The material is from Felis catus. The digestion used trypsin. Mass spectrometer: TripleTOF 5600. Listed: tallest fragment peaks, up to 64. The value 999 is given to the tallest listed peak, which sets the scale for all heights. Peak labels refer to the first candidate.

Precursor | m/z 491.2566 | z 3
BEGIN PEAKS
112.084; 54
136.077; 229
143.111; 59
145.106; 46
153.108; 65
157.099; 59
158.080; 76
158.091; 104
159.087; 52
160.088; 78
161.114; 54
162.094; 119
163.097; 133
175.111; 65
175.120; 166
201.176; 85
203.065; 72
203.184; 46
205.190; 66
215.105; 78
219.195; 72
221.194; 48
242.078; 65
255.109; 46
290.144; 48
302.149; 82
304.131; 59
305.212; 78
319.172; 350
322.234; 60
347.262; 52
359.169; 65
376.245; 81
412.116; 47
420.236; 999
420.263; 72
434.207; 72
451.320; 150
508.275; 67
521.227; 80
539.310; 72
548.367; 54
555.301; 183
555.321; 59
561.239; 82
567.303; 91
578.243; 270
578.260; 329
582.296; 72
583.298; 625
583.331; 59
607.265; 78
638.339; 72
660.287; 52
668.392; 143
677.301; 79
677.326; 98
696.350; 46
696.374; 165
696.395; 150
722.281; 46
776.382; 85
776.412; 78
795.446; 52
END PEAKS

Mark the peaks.
| m/z | ion |
|---|---|
| 175.120 | y(1) |
| 319.172 | y(3) |
| 160.088 | y(3)++ |
| 434.207 | y(4) |
| 521.227 | y(5) |
| 578.260 | y(6) |
| 677.326 | y(7) |
| 776.382 | y(8) |
| 420.236 | b(1) |
| 583.298 | b(2) |
| 696.395 | b(3) |
| 795.446 | b(4) |
| 158.091 | y(1)-NH3 |
| 302.149 | y(3)-NH3 |
| 660.287 | y(7)-NH3 |
| 555.301 | a(2) |
| 668.392 | a(3) |
| 203.065 | int(SD) |
| 136.077 | immonium Y |
| 305.212 | whole tag |

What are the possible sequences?
- [+304.2054]-DYIVVGSDSGR	99%

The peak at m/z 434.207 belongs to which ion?
m/z 434.207 = y(4); the last 4 residues (DSGR), charge 1+.

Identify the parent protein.
Splicing factor 3B subunit 3 (SF3B3, M3WBJ5), residues 76 to 86.